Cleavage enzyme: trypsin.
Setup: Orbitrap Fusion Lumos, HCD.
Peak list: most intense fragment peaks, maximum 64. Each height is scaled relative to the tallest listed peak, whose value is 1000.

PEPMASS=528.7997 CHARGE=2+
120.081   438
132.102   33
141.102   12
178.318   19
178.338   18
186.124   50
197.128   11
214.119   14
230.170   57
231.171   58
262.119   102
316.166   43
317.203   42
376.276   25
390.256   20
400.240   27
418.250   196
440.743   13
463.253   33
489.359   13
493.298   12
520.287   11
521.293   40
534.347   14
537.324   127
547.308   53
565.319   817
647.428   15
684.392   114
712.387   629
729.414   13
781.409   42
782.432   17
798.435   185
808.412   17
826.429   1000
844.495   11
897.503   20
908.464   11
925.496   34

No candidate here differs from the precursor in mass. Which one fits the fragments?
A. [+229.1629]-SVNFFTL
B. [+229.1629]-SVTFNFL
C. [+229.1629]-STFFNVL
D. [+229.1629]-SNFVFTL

The peptide is [+229.1629]-STFFNVL (C). Totals of matched b and y ions: 3 for A, 3 for B, 8 for C and 3 for D.

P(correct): 0.99
Peaks accounted for:
120.081	imm F
132.102	y1
186.124	internal NV-CO
214.119	internal NV
230.170	tag ion
231.171	y2
262.119	internal FN
317.203	b1
390.256	a2
400.240	b2-H2O
418.250	b2
520.287	prec-NH3++
537.324	a3
547.308	b3-H2O
565.319	b3
684.392	a4
712.387	b4
798.435	a5
808.412	b5-H2O
826.429	b5
897.503	a6
908.464	b6-NH3
925.496	b6